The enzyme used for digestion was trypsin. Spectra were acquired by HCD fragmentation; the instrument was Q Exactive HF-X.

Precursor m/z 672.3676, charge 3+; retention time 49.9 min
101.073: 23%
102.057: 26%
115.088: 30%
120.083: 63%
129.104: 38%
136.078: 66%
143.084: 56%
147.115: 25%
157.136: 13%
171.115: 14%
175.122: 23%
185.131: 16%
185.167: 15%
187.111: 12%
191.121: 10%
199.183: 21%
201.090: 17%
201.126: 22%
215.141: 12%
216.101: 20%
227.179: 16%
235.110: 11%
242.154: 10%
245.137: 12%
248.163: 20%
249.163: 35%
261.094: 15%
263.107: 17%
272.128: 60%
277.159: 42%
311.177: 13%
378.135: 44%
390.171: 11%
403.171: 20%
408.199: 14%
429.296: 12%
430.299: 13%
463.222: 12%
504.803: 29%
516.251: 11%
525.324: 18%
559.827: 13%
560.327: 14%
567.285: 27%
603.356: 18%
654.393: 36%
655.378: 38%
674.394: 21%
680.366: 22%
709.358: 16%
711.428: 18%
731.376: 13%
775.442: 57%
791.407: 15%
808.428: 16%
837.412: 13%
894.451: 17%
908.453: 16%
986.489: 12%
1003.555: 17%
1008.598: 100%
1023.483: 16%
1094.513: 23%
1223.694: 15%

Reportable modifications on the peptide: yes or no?
No.

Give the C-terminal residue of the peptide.
Lysine (K)

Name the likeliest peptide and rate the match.
AAEMLYLSQPTVSVHIQK
Reliability: 99%
Other possibilities: none close

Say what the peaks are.
1008.60: y9
136.08: immonium Y
272.13: b3
143.08: b2
129.10: y1-H2O
115.09: a2
504.80: y9(2+)
102.06: immonium E
147.12: y1
101.07: immonium Q
403.17: b4
525.32: y4
711.43: y6
1223.69: y11
408.20: MLY internal
560.33: y10-H2O(2+) iso1
559.83: y10-H2O(2+)
516.25: b5

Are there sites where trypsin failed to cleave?
Zero missed sites.

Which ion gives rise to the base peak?
m/z 1008.598 represents y9, namely the last 9 residues (PTVSVHIQK), charge 1+.